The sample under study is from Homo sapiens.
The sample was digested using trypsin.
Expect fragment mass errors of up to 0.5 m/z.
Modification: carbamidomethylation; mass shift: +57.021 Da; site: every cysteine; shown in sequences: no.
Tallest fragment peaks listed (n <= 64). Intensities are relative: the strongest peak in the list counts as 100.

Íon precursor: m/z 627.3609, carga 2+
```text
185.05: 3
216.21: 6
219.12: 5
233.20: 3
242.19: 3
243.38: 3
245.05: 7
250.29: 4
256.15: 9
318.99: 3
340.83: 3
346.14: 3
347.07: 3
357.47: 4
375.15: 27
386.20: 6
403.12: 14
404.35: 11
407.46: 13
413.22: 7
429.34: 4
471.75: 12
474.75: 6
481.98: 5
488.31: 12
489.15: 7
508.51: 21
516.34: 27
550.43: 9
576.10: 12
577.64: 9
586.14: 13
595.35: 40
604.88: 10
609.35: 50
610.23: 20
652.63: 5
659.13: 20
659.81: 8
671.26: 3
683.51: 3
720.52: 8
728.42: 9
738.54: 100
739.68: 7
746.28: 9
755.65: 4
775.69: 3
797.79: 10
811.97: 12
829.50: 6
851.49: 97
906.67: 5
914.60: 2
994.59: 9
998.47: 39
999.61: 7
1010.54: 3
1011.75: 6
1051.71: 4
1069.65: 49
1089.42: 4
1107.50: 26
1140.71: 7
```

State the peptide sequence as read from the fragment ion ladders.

The 2+ precursor at m/z 627.3609 corresponds to a neutral mass of 1252.707 Da.

y ladder, starting at 19.018 for water plus a proton, read from the C-terminus:
y? 407.46: +388.44 = residues not identified by this step
y? 508.51: +101.05 = T
y? 595.35: +86.84 = S
y? 738.54: +143.19 = residues not identified by this step
y? 851.49: +112.95 = L/I
y? 998.47: +146.98 = F
y? 1069.65: +71.18 = A
y? 1140.71: +71.06 = A
MH+ - last y ion: 113.00 = L/I

b ladder, starting at 1.007 for a proton, read from the N-terminus:
b2 185.05: +184.04 = perhaps A + L/I, or P + S (order unknown)
b3 256.15: +71.10 = A
b4 403.12: +146.97 = F
b5 516.34: +113.22 = L/I
b7 746.28: +229.94 = perhaps D + D, or E + T, or M + V (order unknown)
b9 994.59: +248.31 = perhaps F + T, or M(+15.99) + T (order unknown)
b10 1107.50: +112.91 = L/I
Gap from the last b ion to MH+ - H2O: 128.20 = K/Q

Across the two ladders, b 994.59 to the complement of y 407.46: 147.33 = F

The steps fix LAAFL<143.19>STFL(K/Q), where a mass stands for residues that they leave open. I and L are not distinguished.

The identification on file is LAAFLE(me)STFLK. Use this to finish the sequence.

E(me) weighs 143.058, for the gap of 143.19.
Whole peptide: calculated 1252.707 Da, measured 1252.707.

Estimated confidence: fairly confident, 90%
Peak identities: 185.05 = b2 | 242.19 = y2-H2O | 256.15 = b3 | 375.15 = a4 | 403.12 = b4 | 407.46 = y3 | 488.31 = a5 | 508.51 = y4 | 516.34 = b5 | 595.35 = y5 | 720.52 = y6-H2O | 728.42 = b7-H2O | 738.54 = y6 | 739.68 = y6 isotope | 746.28 = b7 | 829.50 = b8-H2O | 851.49 = y7 | 994.59 = b9 | 998.47 = y8 | 999.61 = y8 isotope | 1051.71 = y9-H2O | 1069.65 = y9 | 1107.50 = b10 | 1140.71 = y10